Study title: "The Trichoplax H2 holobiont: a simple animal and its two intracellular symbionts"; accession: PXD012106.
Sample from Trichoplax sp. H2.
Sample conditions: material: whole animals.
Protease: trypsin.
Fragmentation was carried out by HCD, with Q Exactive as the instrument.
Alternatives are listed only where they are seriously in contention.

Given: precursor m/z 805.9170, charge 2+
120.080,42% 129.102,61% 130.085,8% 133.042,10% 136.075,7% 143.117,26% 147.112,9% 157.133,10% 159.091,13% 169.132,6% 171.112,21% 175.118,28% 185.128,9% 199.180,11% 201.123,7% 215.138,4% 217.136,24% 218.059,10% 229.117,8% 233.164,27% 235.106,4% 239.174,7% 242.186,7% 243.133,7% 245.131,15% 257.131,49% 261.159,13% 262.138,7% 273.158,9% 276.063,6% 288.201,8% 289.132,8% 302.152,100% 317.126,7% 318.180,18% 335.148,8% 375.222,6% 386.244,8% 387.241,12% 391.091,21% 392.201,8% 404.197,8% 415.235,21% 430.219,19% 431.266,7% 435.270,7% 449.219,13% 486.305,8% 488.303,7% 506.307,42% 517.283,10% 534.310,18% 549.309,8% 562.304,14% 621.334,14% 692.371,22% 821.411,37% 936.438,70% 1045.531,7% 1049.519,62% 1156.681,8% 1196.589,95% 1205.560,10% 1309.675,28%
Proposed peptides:
1. GLMLFIDEADAFLR [near certain]
Modifications: none | Elemental formula: C74H115N17O21S | Theoretical neutral mass: 1609.8174 Da | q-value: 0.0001 | Source protein: AAA+ ATPase domain-containing protein (TRIADDRAFT_26755, B3RZM6) | Residues: 402-415
Fragment assignments:
120.080,42%(immonium F) 129.102,61%(unassigned) 130.085,8%(unassigned) 133.042,10%(unassigned) 136.075,7%(unassigned) 143.117,26%(a2) 147.112,9%(unassigned) 157.133,10%(unassigned) 159.091,13%(unassigned) 169.132,6%(unassigned) 171.112,21%(b2) 175.118,28%(y1) 185.128,9%(unassigned) 199.180,11%(unassigned) 201.123,7%(internal-ID-CO) 215.138,4%(unassigned) 217.136,24%(internal-LM-CO) 218.059,10%(unassigned) 229.117,8%(internal-ID) 233.164,27%(internal-LF-CO) 235.106,4%(unassigned) 239.174,7%(unassigned) 242.186,7%(unassigned) 243.133,7%(unassigned) 245.131,15%(internal-LM) 257.131,49%(unassigned) 261.159,13%(internal-LF) 262.138,7%(unassigned) 273.158,9%(unassigned) 276.063,6%(unassigned) 288.201,8%(y2) 289.132,8%(unassigned) 302.152,100%(b3) 317.126,7%(unassigned) 318.180,18%(unassigned) 335.148,8%(unassigned) 375.222,6%(unassigned) 386.244,8%(unassigned) 387.241,12%(a4) 391.091,21%(unassigned) 392.201,8%(internal-MLF) 404.197,8%(unassigned) 415.235,21%(b4) 430.219,19%(unassigned) 431.266,7%(unassigned) 435.270,7%(y3) 449.219,13%(unassigned) 486.305,8%(unassigned) 488.303,7%(unassigned) 506.307,42%(y4) 517.283,10%(unassigned) 534.310,18%(a5) 549.309,8%(unassigned) 562.304,14%(b5) 621.334,14%(y5) 692.371,22%(y6) 821.411,37%(y7) 936.438,70%(y8) 1045.531,7%(unassigned) 1049.519,62%(y9) 1156.681,8%(unassigned) 1196.589,95%(y10) 1205.560,10%(unassigned) 1309.675,28%(y11)
Likely co-fragmented peptide: LKIEKELQDIC[+57.0215]DDVLDLLDK (3+), giving y1 147.112, b2 242.186, y2 262.138, y3 375.222, y4 488.303, y9 1045.531, y10 1205.560